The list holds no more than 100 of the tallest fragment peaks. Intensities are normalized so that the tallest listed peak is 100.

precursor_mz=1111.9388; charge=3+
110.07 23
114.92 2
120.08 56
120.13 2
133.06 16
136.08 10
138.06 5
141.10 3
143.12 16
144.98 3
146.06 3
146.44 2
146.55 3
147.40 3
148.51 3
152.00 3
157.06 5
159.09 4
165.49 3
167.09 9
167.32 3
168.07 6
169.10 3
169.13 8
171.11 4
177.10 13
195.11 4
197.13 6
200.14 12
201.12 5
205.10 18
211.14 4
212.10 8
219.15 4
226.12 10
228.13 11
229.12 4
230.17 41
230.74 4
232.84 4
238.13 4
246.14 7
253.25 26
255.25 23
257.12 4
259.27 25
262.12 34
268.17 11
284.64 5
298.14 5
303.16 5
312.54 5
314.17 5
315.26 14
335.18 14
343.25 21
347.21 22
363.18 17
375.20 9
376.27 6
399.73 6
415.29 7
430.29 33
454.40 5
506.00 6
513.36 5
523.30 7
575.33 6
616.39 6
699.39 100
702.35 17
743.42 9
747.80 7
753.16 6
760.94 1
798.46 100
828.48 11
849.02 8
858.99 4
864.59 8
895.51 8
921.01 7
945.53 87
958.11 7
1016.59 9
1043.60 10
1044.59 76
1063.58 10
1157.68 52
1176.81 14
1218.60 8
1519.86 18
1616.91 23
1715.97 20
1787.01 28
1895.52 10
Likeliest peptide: (tmt)-LSPGDVFVIPAGHPVAINASSDLNLIGFGIN (90%)
Modified residues: a TMT 6/10/11-plex tag on the N-terminus | Chemical formula: C150[13C]4H242N37[15N]O44 | Precursor mass error: -0.8 ppm | Observed mass: 3332.795 Da
Peak annotations:
- 133.06: y1+
- 246.14: y2+
- 303.16: y3+
- 343.25: b1+
- 430.29: b2+
- 699.39: b5+
- 798.46: b6+
- 945.53: b7+
- 1044.59: b8+
- 1157.68: b9+
- 1616.91: b14+
- 1715.97: b15+
- 1787.01: b16+
- 228.13: y2-H2O+
- 229.12: y2-NH3+
- 315.26: a1+
- 141.10: internal PA-CO
- 143.12: internal VA-CO
- 169.10: internal PA
- 169.13: internal PV-CO
- 171.11: internal VA
- 177.10: internal GF-CO
- 197.13: internal PV
- 205.10: internal GF
- 211.14: internal IP
- 226.12: internal PAG
- 262.12: internal GFG
- 268.17: internal PVA
- 363.18: internal PAGH
- 375.20: internal IGFG
- 110.07: H immonium
- 120.08: F immonium
- 230.17: tag ion

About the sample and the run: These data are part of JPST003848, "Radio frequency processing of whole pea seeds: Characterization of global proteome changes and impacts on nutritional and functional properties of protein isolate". The sample comes from Lathyrus oleraceus subsp. oleraceus. The sample: material: seed protein isolate. Protein cleavage by trypsin. The data come from Q Exactive.